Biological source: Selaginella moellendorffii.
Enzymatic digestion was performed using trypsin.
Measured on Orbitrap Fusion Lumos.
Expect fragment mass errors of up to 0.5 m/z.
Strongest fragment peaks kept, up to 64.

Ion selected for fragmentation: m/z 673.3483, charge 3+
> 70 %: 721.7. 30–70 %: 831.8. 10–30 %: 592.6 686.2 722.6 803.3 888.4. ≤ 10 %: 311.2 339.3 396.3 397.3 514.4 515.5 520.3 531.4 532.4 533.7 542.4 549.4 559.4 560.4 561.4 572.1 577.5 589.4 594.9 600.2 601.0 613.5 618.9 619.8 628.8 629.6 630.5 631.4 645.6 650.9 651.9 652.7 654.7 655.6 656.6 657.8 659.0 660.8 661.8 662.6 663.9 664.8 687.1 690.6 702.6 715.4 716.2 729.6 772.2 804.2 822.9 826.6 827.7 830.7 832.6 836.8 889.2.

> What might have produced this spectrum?
ENLGYADINLADVVNNKR
Confidence: high

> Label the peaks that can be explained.
339.3: b3-H2O; 396.3: b4-H2O; 531.4: y4; 532.4: y4 iso1; 559.4: b5-H2O; 560.4: b5-H2O iso1; 572.1: y10++; 592.6: y16+++; 686.2: y12++ or b13-H2O++; 721.7: y13++; 803.3: y14++; 826.6: y7-H2O; 827.7: y7-H2O iso1; 831.8: y15++; 888.4: y16++

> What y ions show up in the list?
y4, y10, y13, y14, y15 and y16.

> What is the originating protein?
Plant synaptotagmin (NTMC2T1_2, D8RDN0), residues 497 to 514 (shared; other genes: 1).

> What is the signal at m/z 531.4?
m/z 531.4, ion y4, the last 4 residues (NNKR), charge 1+.

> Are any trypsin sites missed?
missed=1; after K17.